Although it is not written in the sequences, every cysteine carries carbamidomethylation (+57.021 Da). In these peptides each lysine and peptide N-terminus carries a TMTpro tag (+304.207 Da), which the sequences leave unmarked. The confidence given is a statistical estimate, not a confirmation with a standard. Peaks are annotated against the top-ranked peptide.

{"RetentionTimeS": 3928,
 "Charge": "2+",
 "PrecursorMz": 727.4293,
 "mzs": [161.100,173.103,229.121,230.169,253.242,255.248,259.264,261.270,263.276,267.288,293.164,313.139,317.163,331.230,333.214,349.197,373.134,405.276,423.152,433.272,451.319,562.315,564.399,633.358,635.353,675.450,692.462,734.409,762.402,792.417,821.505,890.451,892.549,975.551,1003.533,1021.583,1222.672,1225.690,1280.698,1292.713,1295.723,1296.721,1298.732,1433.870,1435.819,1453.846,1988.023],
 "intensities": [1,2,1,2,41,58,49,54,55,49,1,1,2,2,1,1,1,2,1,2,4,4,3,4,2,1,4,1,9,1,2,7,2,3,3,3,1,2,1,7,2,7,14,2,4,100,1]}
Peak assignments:
451.319,y(1)
564.399,y(2)
692.462,y(3)
821.505,y(4)
892.549,y(5)
1021.583,y(6)
433.272,b(1)
562.315,b(2)
633.358,b(3)
762.402,b(4)
890.451,b(5)
1003.533,b(6)
405.276,a(1)
1453.846,p
Assignment: QEAEQLK (probable, 90%)
Mods: only the fixed ones
Monoisotopic mass: 1452.8433 Da
Precursor error: +0.5 ppm
Share of listed intensity explained: 28%
Bond coverage: 6 of 6
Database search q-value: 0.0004
Measured neutral mass: 1452.844 Da
Order taken from the database: none

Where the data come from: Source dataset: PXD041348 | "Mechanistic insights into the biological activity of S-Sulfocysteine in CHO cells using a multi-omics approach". Sampled organism(s): Cricetulus griseus. Recorded for this sample: run type: fraction series; strain: CHO-K1 GS; material: cells; extract: tryptic peptides, high pH reversed-phase fraction; fraction: fraction 1. Protein digestion was performed with trypsin. Spectrometer: timsTOF Pro.